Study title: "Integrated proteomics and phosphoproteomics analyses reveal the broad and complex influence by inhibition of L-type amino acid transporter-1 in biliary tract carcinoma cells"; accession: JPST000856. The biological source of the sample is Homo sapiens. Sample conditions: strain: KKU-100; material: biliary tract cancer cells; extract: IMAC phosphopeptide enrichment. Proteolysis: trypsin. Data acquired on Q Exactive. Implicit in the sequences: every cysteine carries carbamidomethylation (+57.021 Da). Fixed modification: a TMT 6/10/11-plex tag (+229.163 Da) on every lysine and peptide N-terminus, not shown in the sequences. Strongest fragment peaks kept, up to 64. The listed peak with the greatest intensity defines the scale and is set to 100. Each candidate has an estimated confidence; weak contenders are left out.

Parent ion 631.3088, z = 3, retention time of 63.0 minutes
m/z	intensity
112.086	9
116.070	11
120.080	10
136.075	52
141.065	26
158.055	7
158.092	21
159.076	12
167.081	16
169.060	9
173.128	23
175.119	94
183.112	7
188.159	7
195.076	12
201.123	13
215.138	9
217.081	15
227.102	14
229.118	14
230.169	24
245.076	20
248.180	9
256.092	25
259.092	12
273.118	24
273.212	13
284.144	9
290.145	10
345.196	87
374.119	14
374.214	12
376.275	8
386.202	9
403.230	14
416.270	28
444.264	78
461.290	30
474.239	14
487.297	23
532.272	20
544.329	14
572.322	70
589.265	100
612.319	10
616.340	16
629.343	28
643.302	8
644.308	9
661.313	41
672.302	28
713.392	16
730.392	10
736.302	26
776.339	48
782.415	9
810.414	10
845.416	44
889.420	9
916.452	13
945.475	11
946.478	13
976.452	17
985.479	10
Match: DVQGTDASLDEELDR
How sure: 0.99
Monoisotopic mass: 1890.9010 Da
Error: +1.9 ppm
Explained intensity: 63%
Backbone bonds with an ion: 14 of 14
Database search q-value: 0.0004
Protein match: Stomatin-like protein 2, mitochondrial (STOML2, Q9UJZ1)
Organism: Homo sapiens
Precursor neutral mass: 1890.905 Da
Residues the ladder does not order: none
Assignments:
112.086	9	imm(R-NH3)
116.070	11	unassigned
120.080	10	unassigned
136.075	52	unassigned
141.065	26	int(GT-H2O)
158.055	7	unassigned
158.092	21	y(1)-NH3+
159.076	12	int(GT)
167.081	16	unassigned
169.060	9	unassigned
173.128	23	int(SL-CO)
175.119	94	y(1)+
183.112	7	int(SL-H2O)
188.159	7	unassigned
195.076	12	unassigned
201.123	13	int(SL)
215.138	9	unassigned
217.081	15	int(TD)
227.102	14	unassigned
229.118	14	int(LD)
230.169	24	intact tag
245.076	20	int(DE)
248.180	9	unassigned
256.092	25	unassigned
259.092	12	int(EE)
273.118	24	y(2)-NH3+
273.212	13	unassigned
284.144	9	unassigned
290.145	10	y(2)+
345.196	87	b(1)+
374.119	14	int(DEE)
374.214	12	unassigned
376.275	8	unassigned
386.202	9	y(3)-NH3+
403.230	14	y(3)+
416.270	28	a(2)+
444.264	78	b(2)+
461.290	30	unassigned
474.239	14	unassigned
487.297	23	unassigned
532.272	20	y(4)+
544.329	14	a(3)+
572.322	70	b(3)+
589.265	100	unassigned
612.319	10	b(4)-NH3+
616.340	16	unassigned
629.343	28	b(4)+
643.302	8	y(5)-H2O+
644.308	9	unassigned
661.313	41	y(5)+
672.302	28	unassigned
713.392	16	unassigned
730.392	10	b(5)+
736.302	26	unassigned
776.339	48	y(6)+
782.415	9	unassigned
810.414	10	unassigned
845.416	44	b(6)+
889.420	9	y(7)+
916.452	13	b(7)+
945.475	11	unassigned
946.478	13	unassigned
976.452	17	y(8)+
985.479	10	b(8)-H2O+